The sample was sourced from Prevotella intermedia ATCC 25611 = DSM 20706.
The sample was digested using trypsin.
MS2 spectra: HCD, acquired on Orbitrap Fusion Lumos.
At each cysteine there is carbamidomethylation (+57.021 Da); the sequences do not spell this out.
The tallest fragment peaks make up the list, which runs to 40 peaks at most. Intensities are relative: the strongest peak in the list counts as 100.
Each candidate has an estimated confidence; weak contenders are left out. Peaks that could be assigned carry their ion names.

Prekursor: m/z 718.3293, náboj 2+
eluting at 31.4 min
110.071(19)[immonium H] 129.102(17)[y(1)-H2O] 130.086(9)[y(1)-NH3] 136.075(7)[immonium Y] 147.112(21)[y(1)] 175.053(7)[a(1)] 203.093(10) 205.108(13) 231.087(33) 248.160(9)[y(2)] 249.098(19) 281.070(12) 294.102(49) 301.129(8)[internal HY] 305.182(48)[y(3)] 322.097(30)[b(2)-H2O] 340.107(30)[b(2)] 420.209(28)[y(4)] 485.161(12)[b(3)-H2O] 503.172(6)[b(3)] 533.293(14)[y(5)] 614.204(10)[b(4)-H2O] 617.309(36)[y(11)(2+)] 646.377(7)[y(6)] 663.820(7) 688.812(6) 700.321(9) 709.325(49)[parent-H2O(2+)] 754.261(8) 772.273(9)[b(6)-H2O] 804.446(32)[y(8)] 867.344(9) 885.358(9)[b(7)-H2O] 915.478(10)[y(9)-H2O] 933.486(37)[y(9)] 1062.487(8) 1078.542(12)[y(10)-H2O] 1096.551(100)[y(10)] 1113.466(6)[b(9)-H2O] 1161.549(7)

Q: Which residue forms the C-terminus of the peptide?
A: Lysine (K)

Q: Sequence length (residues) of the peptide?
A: It has 12 residues.

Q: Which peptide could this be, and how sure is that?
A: [+42.0106]-CHYEGTLIDGTK [probable, 90%]

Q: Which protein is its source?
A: Peptidyl-prolyl cis-trans isomerase (CTM58_07760, A0A2M8TVL6), residues 120 to 131 (other genes whose proteins hold it: 3).

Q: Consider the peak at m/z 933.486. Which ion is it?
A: m/z 933.486: y(9), the last 9 residues (EGTLIDGTK), charge 1+.

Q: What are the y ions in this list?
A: y1, y2, y3, y4, y5, y6, y8, y9, y10 and y11.